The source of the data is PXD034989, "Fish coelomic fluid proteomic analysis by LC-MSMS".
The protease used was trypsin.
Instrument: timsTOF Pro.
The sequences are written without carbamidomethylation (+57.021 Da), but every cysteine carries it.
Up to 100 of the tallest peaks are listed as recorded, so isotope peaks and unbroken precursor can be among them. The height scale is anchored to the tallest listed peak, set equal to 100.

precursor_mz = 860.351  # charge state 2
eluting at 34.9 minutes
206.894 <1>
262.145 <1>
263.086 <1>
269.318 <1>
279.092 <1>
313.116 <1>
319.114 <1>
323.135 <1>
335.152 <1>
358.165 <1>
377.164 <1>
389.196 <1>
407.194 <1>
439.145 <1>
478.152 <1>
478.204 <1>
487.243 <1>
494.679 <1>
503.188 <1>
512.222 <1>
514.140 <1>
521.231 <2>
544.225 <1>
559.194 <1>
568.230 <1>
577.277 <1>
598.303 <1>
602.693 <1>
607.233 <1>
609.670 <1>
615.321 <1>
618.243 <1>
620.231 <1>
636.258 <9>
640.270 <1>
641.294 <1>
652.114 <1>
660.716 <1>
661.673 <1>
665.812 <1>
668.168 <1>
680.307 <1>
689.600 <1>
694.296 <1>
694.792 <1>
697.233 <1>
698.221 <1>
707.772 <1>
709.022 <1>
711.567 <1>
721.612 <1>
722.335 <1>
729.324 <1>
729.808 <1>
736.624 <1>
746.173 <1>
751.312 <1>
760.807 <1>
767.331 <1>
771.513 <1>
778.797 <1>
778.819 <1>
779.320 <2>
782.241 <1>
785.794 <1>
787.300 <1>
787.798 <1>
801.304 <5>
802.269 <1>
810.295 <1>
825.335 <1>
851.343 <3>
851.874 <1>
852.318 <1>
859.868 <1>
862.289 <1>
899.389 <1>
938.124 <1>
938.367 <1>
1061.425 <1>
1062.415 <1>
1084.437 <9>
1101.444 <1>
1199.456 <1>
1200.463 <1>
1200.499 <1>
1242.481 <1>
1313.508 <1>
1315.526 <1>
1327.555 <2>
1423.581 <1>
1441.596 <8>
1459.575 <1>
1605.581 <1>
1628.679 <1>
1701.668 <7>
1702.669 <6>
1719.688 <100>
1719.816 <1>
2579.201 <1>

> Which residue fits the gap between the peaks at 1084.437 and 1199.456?
The difference is 115.019, which corresponds to aspartate (D), residue mass 115.027.

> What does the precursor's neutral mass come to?
1718.687 Da. Working: subtract the proton mass 1.00728 from the m/z, then multiply by 2.

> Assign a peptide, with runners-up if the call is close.
YDKNDPWCYTDDK
Posterior probability: 99%

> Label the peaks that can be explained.
279.092 (b2), 377.164 (y3), 407.194 (b3), 521.231 (b4), 559.194 (int(DPWC)), 607.233 (int(PWCY)), 618.243 (b5-H2O), 636.258 (b5), 778.819 (y12++), 787.300 (b12++), 787.798 (b12++ 13C), 801.304 (y6), 851.343 (precursor-H2O++), 1084.437 (y8), 1199.456 (y9), 1242.481 (b9), 1313.508 (y10), 1423.581 (y11-H2O), 1441.596 (y11), 1719.688 (precursor)

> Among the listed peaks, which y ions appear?
y3, y6, y8, y9, y10, y11 and y12.

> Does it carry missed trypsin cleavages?
Yes, 1: after K3.